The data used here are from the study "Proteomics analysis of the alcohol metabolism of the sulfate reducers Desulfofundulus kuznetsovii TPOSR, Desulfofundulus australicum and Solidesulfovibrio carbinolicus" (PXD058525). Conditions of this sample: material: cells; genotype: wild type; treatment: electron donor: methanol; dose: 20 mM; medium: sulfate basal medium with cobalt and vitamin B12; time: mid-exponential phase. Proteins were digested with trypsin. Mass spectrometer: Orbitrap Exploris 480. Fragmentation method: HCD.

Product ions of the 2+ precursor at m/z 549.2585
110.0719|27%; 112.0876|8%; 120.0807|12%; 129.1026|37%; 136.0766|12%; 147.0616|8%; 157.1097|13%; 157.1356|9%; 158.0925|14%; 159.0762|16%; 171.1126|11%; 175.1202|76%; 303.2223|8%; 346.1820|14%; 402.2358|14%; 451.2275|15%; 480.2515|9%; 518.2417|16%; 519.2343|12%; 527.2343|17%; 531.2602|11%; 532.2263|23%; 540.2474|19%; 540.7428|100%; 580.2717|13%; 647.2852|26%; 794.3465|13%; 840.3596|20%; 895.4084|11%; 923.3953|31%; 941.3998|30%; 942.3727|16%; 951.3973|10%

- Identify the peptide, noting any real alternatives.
  1. RTMEEFER	confident

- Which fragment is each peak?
  R-NH3 immonium at 112.0876; F immonium at 120.0807; y1-H2O at 157.1097; y1-NH3 at 158.0925; y1 at 175.1202; y3 at 451.2275; b4 at 518.2417; prec-H2O²⁺ at 540.2474; prec-NH3²⁺ at 540.7428; y4 at 580.2717; b5 at 647.2852; b6 at 794.3465; y6 at 840.3596; b7 at 923.3953; y7 at 941.3998

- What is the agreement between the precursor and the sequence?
  With a calculated m/z of 549.2558, the error comes to +4.8 ppm.